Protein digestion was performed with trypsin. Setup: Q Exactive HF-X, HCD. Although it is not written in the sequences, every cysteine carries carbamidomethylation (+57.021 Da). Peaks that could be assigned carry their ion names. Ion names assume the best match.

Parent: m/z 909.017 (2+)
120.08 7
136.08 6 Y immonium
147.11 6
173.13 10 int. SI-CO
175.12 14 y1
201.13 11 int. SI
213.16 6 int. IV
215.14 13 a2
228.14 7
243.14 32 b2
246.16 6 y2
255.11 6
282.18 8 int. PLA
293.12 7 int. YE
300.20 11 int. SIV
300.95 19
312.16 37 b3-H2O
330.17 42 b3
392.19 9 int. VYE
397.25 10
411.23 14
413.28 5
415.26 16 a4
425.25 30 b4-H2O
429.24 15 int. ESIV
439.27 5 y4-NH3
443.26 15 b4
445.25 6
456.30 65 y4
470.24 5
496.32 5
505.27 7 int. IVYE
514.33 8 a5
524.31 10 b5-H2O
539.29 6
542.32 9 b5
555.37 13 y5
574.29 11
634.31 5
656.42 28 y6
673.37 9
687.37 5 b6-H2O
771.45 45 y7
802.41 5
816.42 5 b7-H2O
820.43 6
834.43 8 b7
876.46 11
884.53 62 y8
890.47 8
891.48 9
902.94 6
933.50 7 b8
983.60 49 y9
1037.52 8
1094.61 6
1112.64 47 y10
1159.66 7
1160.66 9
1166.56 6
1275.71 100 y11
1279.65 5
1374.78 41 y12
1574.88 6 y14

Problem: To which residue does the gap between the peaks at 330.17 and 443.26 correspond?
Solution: Difference 113.09, in line with leucine or isoleucine (L/I) (residue mass 113.08).

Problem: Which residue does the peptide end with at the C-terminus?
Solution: Residue: arginine (R).

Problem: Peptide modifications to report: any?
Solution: No modification to report.

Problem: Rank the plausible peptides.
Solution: LESIVYEVIDTVPLAR
How sure: very high

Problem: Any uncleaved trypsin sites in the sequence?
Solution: Missed cleavages: none.

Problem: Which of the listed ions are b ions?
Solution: b2, b3, b4, b5, b7 and b8.

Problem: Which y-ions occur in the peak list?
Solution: y1, y2, y4, y5, y6, y7, y8, y9, y10, y11, y12 and y14.